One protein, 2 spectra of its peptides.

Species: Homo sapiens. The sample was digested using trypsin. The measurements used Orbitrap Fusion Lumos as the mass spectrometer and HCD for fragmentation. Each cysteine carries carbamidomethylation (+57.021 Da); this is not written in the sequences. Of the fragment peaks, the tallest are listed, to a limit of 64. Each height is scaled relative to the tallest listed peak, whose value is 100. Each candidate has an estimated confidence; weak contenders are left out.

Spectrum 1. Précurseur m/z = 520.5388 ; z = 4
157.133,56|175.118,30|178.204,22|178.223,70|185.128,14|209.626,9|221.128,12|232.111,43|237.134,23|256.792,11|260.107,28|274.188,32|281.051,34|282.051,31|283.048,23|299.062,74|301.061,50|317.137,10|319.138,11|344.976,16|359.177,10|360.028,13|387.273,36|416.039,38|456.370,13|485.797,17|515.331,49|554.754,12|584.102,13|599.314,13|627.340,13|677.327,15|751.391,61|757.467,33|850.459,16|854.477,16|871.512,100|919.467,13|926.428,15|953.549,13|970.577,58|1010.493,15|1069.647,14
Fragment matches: 175.12 (y1 +R), 274.19 (y2 +V), 387.27 (y3 +L), 515.33 (y4 +Q), 757.47 (y5 +K[GG]), 871.51 (y6 +N), 970.58 (y7 +V), 485.80 (y7^2), 1069.65 (y8 +V), 599.31 (y14^3), 185.13 (b2 +AL), 751.39 (b7), 850.46 (b8 +V), 1010.49 (b9 +C), 854.48 (y6-17), 953.55 (y7-17), 157.13 (a2), 232.11 (internal-CV-28), 237.13 (internal-VH), 260.11 (internal-CV), 359.18 (internal-VCV)
Proposed peptide: ALVHLGCVCVVNK[GG]QLVR 99%

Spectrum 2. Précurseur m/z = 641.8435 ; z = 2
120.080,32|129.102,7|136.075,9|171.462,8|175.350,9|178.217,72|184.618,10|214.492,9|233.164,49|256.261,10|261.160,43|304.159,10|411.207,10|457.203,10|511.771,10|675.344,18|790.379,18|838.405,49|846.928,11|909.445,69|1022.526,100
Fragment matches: 304.16 (y2 +ER), 675.34 (y4 +K[GG]E), 838.41 (y5 +Y), 909.45 (y6 +A), 1022.53 (y7 +L), 511.77 (y7^2), 261.16 (b2 +FL), 233.16 (a2), 120.08 (immonium F), 136.08 (immonium Y)
Proposed peptide: FLLAYK[GG]EER 99%

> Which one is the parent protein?
DNA polymerase epsilon catalytic subunit A (POLE, Q07864).